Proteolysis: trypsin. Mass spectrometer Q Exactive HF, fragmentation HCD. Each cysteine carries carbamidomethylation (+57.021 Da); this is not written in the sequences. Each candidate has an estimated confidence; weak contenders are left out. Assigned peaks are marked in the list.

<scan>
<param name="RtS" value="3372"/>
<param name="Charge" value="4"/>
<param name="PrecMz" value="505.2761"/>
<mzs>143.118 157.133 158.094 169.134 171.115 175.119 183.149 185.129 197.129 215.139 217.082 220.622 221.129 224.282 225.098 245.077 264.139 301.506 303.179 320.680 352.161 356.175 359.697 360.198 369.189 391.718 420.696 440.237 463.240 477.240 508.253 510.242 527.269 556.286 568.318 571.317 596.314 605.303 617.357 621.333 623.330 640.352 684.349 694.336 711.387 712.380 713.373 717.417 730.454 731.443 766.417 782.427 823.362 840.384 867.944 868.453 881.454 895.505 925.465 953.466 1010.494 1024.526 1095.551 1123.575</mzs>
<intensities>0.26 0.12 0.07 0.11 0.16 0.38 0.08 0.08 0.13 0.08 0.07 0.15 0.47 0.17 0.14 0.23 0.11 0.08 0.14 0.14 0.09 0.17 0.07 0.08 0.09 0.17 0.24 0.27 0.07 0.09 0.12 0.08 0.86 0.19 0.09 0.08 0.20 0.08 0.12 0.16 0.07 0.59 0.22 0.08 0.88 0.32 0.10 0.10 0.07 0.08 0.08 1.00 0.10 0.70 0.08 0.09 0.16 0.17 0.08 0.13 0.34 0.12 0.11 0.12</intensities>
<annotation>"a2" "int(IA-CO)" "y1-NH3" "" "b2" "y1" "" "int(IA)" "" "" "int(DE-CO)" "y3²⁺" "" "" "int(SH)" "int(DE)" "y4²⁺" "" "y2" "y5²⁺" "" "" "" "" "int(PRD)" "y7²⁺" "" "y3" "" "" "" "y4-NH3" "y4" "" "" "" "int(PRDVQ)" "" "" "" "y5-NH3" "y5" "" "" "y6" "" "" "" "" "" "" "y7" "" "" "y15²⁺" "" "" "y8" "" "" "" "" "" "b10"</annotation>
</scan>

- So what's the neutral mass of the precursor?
  Take the m/z, subtract 1.00728, multiply what remains by 4, and you get 2017.075 Da.

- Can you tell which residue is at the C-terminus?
  Arginine (R).

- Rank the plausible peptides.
  LGIPRDVQDEIAALSHQR (prob. 99%)
Likely interfering peptide: GVHVDIPLQAYFR (3+), giving b5 508.25, y4 556.29, b6 621.33, y5 684.35